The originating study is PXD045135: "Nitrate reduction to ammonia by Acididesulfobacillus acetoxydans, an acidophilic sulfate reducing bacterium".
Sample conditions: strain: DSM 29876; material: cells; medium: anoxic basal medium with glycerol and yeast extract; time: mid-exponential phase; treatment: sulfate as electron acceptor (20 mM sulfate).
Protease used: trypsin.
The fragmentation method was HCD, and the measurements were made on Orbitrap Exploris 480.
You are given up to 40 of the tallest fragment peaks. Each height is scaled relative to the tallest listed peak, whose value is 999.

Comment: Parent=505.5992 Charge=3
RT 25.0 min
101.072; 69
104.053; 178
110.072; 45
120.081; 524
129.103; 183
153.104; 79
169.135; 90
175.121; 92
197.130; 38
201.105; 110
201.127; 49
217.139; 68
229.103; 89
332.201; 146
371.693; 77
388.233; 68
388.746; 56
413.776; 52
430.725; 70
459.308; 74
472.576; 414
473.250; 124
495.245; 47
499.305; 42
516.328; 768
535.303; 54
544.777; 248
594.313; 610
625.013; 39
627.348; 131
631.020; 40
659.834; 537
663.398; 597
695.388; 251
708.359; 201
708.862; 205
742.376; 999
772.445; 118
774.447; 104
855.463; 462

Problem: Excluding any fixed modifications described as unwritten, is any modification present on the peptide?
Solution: No, none to report.

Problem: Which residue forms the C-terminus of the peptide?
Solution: Arginine, i.e. R.

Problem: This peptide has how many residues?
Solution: Length: 13 residues.

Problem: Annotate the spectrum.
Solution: immonium Q 101.072, immonium M 104.053, a2+ 169.135, y1+ 175.121, b2+ 197.130, y7++ 430.725, y12+++ 472.576, y8++ 495.245, y9++ 544.777, y10++ 594.313, y11++ 659.834, y12++ 708.359, y12++ M+1 708.862

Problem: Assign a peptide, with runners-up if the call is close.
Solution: VPMVVEQTNRGER, probability 99%